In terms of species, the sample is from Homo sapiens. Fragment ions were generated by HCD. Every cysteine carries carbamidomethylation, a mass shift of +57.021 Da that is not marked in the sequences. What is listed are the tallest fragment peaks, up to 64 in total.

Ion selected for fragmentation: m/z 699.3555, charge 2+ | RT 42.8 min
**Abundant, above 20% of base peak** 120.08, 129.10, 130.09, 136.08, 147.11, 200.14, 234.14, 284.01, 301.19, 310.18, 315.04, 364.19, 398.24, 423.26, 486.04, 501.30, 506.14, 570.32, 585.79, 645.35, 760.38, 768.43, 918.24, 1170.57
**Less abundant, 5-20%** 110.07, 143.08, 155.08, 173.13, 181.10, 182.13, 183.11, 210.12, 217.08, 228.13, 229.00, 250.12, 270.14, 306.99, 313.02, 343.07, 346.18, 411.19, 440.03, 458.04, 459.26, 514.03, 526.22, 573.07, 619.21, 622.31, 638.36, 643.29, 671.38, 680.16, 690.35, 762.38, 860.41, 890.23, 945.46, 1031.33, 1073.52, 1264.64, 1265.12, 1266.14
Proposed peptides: {"QVPGAGQDGSPGLSK": "confident"}
Theoretical neutral mass: 1396.6947 Da; Mass error: +1.3 ppm; Matched intensity: 38%; Source protein: Glycine N-methyltransferase (GNMT, Q14749); Protein positions: 226-240; Species: Homo sapiens; Observed mass: 1396.696 Da
Fragment ions: 129.10 -> y1-18, 130.09 -> y1-17, 147.11 -> y1, 200.14 -> a2, 210.12 -> b2-18, 228.13 -> b2, 234.14 -> y2, 501.30 -> y5, 526.22 -> internal-PGAGQD, 570.32 -> y6-18, 585.79 -> y13^2, 645.35 -> y7, 690.35 -> precursor-18^2, 760.38 -> y8, 945.46 -> y10, 1073.52 -> y12, 1170.57 -> y13